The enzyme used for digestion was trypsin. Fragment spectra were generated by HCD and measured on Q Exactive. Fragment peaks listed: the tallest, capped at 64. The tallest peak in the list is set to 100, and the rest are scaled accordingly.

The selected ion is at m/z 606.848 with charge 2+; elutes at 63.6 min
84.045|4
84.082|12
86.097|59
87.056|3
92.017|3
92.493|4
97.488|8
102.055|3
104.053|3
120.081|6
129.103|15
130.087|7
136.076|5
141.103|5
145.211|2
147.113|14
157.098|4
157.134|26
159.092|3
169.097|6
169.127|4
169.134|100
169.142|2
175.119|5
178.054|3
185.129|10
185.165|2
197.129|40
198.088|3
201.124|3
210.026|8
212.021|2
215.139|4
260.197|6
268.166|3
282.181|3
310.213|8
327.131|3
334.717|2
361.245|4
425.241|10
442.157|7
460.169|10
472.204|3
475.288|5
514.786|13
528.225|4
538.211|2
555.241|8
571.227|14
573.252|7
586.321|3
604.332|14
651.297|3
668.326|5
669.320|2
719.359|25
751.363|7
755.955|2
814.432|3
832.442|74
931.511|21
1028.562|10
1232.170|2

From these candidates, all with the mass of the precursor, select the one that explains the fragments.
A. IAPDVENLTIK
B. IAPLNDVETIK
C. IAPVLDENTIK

C
b and y ions with a match: 8 for A, 8 for B and 12 for C.

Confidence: 99%
Assignments:
84.045 imm E-H2O
84.082 imm K-NH3
86.097 imm L/I
87.056 imm N
102.055 imm E
129.103 y1-H2O
130.087 y1-NH3
141.103 int. AP-CO
147.113 y1
157.134 a2
169.097 int. AP
169.134 int. PV-CO
185.129 b2
197.129 int. PV
215.139 int. TI
260.197 y2
268.166 int. APV
282.181 b3
310.213 int. PVL
361.245 y3
425.241 int. PVLD
460.169 int. DENT
472.204 int. LDEN
475.288 y4
514.786 y9^2
586.321 y5-H2O
604.332 y5
668.326 int. PVLDEN
719.359 y6
814.432 y7-H2O
832.442 y7
931.511 y8
1028.562 y9